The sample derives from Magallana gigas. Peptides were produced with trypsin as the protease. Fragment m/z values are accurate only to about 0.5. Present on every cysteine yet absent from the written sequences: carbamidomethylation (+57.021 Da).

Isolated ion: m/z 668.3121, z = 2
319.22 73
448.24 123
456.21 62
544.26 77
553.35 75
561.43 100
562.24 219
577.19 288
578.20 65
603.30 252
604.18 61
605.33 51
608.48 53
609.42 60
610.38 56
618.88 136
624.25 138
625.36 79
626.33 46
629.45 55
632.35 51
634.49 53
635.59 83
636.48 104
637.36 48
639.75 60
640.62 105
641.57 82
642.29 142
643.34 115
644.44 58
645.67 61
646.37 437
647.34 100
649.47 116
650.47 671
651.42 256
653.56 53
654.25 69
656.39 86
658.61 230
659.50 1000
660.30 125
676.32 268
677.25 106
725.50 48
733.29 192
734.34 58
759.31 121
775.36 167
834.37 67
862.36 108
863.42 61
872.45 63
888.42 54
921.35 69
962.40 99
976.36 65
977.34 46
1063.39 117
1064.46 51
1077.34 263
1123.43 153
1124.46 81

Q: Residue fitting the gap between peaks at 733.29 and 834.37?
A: The gap is 101.08, which matches threonine (T), residue mass 101.05.

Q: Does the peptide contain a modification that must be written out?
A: No modification to report.

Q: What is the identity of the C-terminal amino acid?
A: Residue: lysine (K).

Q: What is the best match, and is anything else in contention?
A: {"VLSDSTSPCQNK": 0.99}

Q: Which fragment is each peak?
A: precursor-18^2+ (659.50), y5 (646.37), b6 (603.30), y10^2+ (562.24), y6 (733.29), y10 (1123.43), y11^2+ (618.88), y5 iso1 (647.34), y10 iso1 (1124.46), y8 (921.35), y7 (834.37), b6 iso1 (604.18), y6 iso1 (734.34)

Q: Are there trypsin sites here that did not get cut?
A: Zero.

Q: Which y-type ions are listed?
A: y5, y6, y7, y8, y10 and y11.